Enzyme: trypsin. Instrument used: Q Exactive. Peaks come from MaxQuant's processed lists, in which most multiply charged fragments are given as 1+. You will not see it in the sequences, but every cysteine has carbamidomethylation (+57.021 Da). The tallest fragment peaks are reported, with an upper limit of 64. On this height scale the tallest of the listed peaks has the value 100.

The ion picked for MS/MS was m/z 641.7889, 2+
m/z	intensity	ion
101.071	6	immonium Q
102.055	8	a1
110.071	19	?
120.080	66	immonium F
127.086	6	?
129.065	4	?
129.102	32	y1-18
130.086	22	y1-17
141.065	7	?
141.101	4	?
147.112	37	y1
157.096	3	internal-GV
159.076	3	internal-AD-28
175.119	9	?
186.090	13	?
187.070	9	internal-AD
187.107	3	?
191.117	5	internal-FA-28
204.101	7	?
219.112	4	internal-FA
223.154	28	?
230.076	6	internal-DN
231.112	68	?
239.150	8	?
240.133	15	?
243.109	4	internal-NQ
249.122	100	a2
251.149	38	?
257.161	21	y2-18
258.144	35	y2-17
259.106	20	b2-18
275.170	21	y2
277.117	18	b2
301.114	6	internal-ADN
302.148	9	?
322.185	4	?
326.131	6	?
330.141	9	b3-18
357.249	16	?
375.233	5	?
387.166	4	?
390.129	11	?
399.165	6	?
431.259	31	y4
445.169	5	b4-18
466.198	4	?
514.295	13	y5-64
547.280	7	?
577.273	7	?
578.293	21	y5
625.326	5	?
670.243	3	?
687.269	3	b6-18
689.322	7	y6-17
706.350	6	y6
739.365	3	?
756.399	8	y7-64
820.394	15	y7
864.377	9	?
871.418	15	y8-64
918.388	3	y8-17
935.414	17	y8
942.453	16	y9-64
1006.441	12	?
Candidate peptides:
* EFADNQM[+15.9949]GVQK [firm, 99%]
Modified residues: oxidation on M7
Calculated monoisotopic mass: 1281.5660 Da
Intensity explained: 64%
Cleavages seen: 8 of 10
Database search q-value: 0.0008
Neutral mass: 1281.563 Da
Stretches of unproven order: E1-F2, G8-V9